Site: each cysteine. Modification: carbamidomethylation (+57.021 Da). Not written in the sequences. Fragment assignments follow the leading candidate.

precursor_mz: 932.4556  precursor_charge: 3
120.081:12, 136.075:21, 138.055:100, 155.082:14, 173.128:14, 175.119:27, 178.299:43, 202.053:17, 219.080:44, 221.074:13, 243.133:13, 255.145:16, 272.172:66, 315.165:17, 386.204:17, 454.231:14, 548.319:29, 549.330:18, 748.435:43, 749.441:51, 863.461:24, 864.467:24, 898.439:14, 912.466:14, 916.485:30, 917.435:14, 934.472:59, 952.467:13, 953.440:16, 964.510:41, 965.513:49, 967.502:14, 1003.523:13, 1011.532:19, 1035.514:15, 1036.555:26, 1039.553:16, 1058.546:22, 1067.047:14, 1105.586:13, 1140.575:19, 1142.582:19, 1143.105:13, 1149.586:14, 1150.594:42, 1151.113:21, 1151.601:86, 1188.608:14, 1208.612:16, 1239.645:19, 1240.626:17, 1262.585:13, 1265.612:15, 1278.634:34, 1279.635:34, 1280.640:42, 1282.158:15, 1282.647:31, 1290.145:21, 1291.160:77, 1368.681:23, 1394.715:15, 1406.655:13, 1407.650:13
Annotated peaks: 175.119 is y1, 272.172 is y2, 548.319 is y4, 748.435 is y6, 863.461 is y7, 964.510 is y8, 1149.586 is y10, 1278.634 is y11, 219.080 is b2, 255.145 is y2-NH3, 1280.640 is y22-NH3^2, 155.082 is b2-CH4SO, 454.231 is internal PLNE, 136.075 is immonium Y, 864.467 is y7 M+1, 965.513 is y8 M+1, 1279.635 is y11 M+1
Likeliest peptide: AM(ox)YDGIQRPLNEIENATDSIYIPR (0.90)
Modifications: oxidation on M2; Intensity explained: 32%; Backbone bonds with an ion: 9 of 23; Source protein: A-type ATP synthase subunit A (atpA, Q6LYE7); Protein positions: 82-105; Order taken from the database: A1-M2, Y3-I13, N15-A16, S19-I20, Y21-I22

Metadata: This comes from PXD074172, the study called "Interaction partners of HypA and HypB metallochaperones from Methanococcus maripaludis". Species of origin: Methanococcus maripaludis. Digestion enzyme: trypsin. MS instrument: Orbitrap Fusion Lumos.